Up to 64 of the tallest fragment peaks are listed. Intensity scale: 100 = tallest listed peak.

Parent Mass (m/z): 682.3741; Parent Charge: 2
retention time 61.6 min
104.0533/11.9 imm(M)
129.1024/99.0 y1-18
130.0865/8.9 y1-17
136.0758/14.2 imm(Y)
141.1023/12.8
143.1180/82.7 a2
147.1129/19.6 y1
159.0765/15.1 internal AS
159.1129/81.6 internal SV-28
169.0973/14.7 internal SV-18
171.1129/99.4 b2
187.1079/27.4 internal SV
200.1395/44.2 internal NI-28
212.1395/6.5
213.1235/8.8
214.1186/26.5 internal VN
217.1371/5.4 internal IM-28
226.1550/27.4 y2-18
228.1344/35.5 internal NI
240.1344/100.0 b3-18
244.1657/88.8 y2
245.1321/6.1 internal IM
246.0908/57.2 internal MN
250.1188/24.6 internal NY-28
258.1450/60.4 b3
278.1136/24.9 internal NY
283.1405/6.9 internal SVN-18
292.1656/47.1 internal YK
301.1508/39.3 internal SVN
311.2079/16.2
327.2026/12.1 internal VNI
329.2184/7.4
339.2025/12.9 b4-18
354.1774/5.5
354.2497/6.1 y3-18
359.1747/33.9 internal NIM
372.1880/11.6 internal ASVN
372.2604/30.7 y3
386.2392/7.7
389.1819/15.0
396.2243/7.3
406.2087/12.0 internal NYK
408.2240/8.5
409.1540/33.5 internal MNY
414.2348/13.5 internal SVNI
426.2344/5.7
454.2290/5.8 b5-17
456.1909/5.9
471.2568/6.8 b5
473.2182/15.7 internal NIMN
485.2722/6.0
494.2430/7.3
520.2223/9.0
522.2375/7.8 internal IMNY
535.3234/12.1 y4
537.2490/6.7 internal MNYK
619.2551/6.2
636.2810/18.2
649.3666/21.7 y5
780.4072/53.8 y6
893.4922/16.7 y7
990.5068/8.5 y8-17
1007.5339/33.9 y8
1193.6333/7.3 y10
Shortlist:
- VASVNIMNYKPK: 99%
Formula: C61H102N16O17S; Precursor error: +0.5 ppm; Protein's organism: Staphylococcus aureus; Stretches of unproven order: V1-A2

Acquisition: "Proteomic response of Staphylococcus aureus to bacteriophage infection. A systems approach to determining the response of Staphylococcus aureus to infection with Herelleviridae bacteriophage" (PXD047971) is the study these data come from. The material is from Staphylococcus aureus. The study asks how a phage-resistant clinical Staphylococcus aureus strain of sequence type 239 responds to infection with a Herelleviridae phage. Exponential cultures were either infected with phage vB_SauM-515A1 at MOI 10 or left uninfected for 30 min, in three biological replicates, and analysed by proteomics alongside transcriptomics. Conditions of this sample: strain: SA191REV (sequence type 239); material: cells; medium: LB. Proteins were cut into peptides with trypsin. The mass spectrometer was Q Exactive HF.